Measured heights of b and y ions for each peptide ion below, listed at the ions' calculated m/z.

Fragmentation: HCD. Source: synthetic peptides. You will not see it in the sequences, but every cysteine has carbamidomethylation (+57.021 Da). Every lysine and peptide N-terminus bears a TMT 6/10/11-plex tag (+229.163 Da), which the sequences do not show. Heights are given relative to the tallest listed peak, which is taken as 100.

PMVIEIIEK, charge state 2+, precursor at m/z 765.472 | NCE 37
(327.223 4) (b1); (376.276 95) (y1); (458.263 100) (b2); (487.310 7) (y6++); (505.318 57) (y2); (557.332 96) (b3); (618.402 53) (y3); (670.416 45) (b4); (731.486 34) (y4); (799.459 79) (b5)
(860.529 33) (y5); (912.543 37) (b6); (973.613 29) (y6); (1025.627 12) (b7); (1072.682 10) (y7); (1154.669 6) (b8)

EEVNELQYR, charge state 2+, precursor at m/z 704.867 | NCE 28
(175.119 100) (y1); (338.182 21) (y2); (359.213 66) (b1); (466.241 10) (y3); (488.255 53) (b2); (579.325 78) (y4); (587.324 31) (b3); (701.367 16) (b4); (708.367 5) (y5); (822.410 9) (y6)
(830.409 50) (b5); (921.479 17) (y7); (943.493 23) (b6); (1050.521 9) (y8); (1071.552 13) (b7)

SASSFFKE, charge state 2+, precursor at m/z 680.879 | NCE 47
(317.202 100) (b1); (388.239 70) (b2); (475.271 75) (b3); (505.318 47) (y2); (562.303 100) (b4); (652.387 38) (y3); (709.372 62) (b5); (856.440 28) (b6); (886.487 12) (y5)

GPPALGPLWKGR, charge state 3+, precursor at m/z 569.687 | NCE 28
(287.192 33) (b1); (493.311 33) (y6++); (521.822 33) (y7++); (552.334 33) (b4); (710.935 33) (y11++); (775.478 100) (y4)

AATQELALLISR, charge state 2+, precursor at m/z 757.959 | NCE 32
(175.119 79) (y1); (262.151 23) (y2); (301.207 90) (b1); (372.244 65) (b2); (375.235 14) (y3); (473.292 35) (b3); (488.319 21) (y4); (601.351 21) (b4); (672.440 22) (y6); (730.393 79) (b5)
(785.524 60) (y7); (843.477 39) (b6); (914.514 100) (b7); (1027.599 77) (b8); (1042.625 36) (y9); (1140.683 49) (b9); (1143.673 60) (y10); (1214.710 79) (y11); (1253.767 21) (b10); (1340.799 21) (b11)

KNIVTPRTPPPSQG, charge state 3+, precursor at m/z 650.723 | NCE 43
(204.098 13) (y2); (291.130 4) (y3); (294.218 34) (b1++); (351.239 85) (b2++); (388.183 20) (y4); (407.781 80) (b3++); (457.315 64) (b4++); (485.235 81) (y5); (507.839 100) (b5++); (556.366 15) (b6++)
(582.288 52) (y6); (587.428 15) (b1); (634.416 19) (b7++); (684.940 6) (b8++); (701.471 16) (b2); (781.993 8) (b10++); (814.555 15) (b3); (874.035 7) (b12++); (913.624 14) (b4); (936.490 15) (y9)
(1014.671 13) (b5); (1037.537 8) (y10); (1136.606 12) (y11); (1363.733 4) (y13)

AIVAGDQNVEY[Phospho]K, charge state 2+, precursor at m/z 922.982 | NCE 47
(301.207 100) (b1); (376.276 17) (y1); (414.291 63) (b2); (513.360 31) (b3); (584.397 10) (b4); (619.305 7) (y2); (641.418 3) (b5); (748.348 2) (y3); (756.445 13) (b6); (847.416 2) (y4)
(884.504 3) (b7); (998.547 4) (b8)

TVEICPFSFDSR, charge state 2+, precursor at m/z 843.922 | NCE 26
(175.119 10) (y1); (262.151 100) (y2); (331.218 13) (b1); (377.178 2) (y3); (430.286 12) (b2); (524.246 1) (y4); (559.329 19) (b3); (611.278 2) (y5); (672.413 15) (b4); (832.444 20) (b5)
(855.400 10) (y7); (1015.430 9) (y8); (1076.565 5) (b7); (1128.514 8) (y9); (1163.597 3) (b8); (1257.557 8) (y10); (1356.625 7) (y11); (1425.692 37) (b10); (1512.724 3) (b11)

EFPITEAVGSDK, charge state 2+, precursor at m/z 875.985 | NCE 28
(359.213 57) (b1); (376.276 100) (y1); (491.303 8) (y2); (506.281 92) (b2); (578.335 7) (y3); (603.334 7) (b3); (623.348 5) (y10++); (635.356 35) (y4); (696.882 10) (y11++); (716.418 20) (b4)
(734.425 15) (y5); (805.462 23) (y6); (817.466 10) (b5); (934.504 10) (y7); (946.508 15) (b6); (1017.545 12) (b7); (1035.552 15) (y8); (1116.614 13) (b8); (1148.636 4) (y9); (1173.635 4) (b9)
(1245.689 35) (y10); (1375.694 13) (b11); (1392.757 7) (y11)

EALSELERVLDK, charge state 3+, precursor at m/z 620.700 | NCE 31
(376.276 100) (y1); (430.282 33) (y5++); (491.303 33) (y2); (551.345 67) (y7++); (604.387 33) (y3); (703.455 33) (y4); (742.912 100) (b11++); (759.409 67) (b5)

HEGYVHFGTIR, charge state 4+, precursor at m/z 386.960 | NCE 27
(175.119 19) (y1); (184.118 49) (b1++); (248.639 18) (b2++); (277.150 20) (b3++); (288.203 8) (y2); (297.174 18) (y5++); (318.166 34) (b6+++); (331.515 3) (y8+++); (358.682 38) (b4++); (365.703 47) (y6++)
(367.229 61) (b1); (386.196 5) (b8+++); (389.251 23) (y3); (408.216 18) (b5++); (415.238 18) (y7++); (446.272 100) (y4); (476.746 23) (b6++); (496.272 3) (b2); (496.769 5) (y8++); (525.280 18) (y9++)
(553.293 8) (b3); (589.801 5) (y10++); (593.341 45) (y5); (716.357 22) (b4); (730.399 11) (y6); (815.425 26) (b5); (829.468 1) (y7)